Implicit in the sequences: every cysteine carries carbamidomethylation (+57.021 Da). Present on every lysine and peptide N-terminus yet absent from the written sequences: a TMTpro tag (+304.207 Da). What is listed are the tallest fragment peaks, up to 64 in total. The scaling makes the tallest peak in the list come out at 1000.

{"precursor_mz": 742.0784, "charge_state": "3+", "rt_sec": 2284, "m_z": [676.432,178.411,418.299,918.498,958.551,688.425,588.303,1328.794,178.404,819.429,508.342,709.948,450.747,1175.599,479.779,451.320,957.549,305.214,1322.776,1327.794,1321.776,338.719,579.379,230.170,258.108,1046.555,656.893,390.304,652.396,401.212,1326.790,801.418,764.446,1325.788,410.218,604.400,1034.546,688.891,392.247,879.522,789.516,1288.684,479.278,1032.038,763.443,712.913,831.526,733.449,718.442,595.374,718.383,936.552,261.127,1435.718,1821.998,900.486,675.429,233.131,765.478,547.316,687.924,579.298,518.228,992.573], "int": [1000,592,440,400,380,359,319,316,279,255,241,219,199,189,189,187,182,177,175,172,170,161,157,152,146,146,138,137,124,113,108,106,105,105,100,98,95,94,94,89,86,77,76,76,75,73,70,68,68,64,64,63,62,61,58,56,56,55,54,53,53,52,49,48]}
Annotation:
305.214: intact tag
338.719: y4(2+)
451.320: y1
508.342: y2
518.228: internal QEIM(+15.99)
547.316: b3
579.379: y3
676.432: y4
718.383: b5
789.516: y5
801.418: b6-18
819.429: b6
900.486: b7-18
918.498: b7
936.552: y6
1046.555: b8
1175.599: b9
1288.684: b10
1435.718: b11
Possible peptides:
1) GGQNGTVQEIM(+15.99)IPAGK: 99%
Elemental formula: C83[13C]14H164N22[15N]4O30S
Theoretical neutral mass: 2223.2178 Da
Mass error: -2.0 ppm
Share of listed intensity explained: 35%
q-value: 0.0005
Taxon: Homo sapiens

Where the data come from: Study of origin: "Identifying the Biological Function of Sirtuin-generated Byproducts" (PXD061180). Sample: Homo sapiens. Sample details: strain: HCT116; material: cell lysate; extract: soluble fraction after 48-58 °C heat gradient; multiplexed treatments: water control, O-acetyl-ADP-ribose, ADP-ribose, nicotinamide, NAD, AMP (1 mM each). enzyme=trypsin. Fragmentation was carried out by HCD, with Orbitrap Fusion Lumos as the instrument.